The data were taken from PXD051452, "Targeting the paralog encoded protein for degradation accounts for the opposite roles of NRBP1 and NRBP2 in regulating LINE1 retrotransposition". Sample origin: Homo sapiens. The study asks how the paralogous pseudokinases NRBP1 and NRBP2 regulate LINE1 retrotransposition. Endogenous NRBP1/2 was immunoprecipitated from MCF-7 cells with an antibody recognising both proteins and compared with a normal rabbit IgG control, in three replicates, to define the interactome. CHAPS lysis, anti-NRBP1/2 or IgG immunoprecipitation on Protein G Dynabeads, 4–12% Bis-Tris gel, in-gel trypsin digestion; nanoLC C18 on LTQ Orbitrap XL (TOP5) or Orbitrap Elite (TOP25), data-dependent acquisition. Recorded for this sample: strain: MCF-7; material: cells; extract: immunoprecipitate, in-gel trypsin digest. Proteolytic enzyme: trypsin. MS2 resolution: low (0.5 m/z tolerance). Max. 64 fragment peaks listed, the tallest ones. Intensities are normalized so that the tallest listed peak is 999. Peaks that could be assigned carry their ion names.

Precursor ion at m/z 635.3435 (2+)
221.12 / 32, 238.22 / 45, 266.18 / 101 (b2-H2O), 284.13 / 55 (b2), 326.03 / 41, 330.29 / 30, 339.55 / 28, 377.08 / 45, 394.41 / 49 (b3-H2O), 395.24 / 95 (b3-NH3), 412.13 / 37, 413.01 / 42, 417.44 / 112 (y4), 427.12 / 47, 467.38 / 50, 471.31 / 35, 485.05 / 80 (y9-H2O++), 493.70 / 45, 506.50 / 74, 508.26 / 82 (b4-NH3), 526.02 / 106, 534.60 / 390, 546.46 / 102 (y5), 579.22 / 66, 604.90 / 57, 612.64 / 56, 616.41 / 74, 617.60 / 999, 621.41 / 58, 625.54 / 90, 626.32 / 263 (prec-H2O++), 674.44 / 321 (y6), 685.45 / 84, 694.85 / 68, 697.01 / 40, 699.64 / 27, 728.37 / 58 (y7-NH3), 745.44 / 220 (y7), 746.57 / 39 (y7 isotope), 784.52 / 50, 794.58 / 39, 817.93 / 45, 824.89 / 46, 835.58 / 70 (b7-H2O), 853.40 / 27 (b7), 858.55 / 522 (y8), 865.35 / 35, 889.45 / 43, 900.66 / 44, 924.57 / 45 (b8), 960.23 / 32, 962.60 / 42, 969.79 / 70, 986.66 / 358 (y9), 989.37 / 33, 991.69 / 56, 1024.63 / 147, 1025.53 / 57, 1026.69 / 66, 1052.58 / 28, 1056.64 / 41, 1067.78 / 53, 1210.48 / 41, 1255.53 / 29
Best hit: [Acetyl]-QLQLAQEAAQK
Conf.: 0.35
Could also be: another sequence or form 0.65
Observed mass: 1268.672 Da